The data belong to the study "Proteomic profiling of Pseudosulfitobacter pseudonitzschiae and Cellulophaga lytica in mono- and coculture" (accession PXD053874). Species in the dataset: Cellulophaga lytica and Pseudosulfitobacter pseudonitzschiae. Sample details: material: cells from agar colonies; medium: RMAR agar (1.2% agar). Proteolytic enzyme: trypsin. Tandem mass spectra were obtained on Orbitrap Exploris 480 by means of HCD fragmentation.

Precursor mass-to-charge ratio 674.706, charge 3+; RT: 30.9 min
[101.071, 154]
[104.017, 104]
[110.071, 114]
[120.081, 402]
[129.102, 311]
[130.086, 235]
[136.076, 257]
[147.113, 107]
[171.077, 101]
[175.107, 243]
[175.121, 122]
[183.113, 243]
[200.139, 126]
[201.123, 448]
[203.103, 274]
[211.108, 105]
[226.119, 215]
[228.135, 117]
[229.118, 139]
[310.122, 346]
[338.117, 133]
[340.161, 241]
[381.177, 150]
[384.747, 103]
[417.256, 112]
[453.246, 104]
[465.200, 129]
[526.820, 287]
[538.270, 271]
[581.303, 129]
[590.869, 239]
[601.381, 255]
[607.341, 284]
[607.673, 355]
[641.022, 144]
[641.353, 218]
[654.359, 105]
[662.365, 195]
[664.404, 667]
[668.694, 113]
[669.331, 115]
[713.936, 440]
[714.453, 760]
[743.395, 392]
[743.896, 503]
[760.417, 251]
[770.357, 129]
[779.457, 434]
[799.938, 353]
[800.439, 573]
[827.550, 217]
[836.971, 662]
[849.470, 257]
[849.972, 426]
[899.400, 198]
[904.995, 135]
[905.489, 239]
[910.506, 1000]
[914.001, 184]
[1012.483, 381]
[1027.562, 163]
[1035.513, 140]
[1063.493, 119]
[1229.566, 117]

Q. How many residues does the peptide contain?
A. The peptide is 17 residues long.

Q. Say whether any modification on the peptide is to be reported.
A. No, nothing to report.

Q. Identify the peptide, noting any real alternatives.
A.
1) TTFDMVFKGQVPVQIRR | firm, 99%

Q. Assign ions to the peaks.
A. 910.506 is y15^2, 664.404 is y11^2, 836.971 is y14^2, 713.936 is y12^2, 779.457 is y13^2, 120.081 is immonium F, 607.673 is y15^3+i, 526.820 is y9^2, 607.341 is y15^3, 203.103 is b2, 175.107 is a2, 590.869 is y10^2, 641.353 is y16^3+i, 101.071 is immonium Q, 641.022 is y16^3, 465.200 is b4, 175.121 is y1, 384.747 is y6^2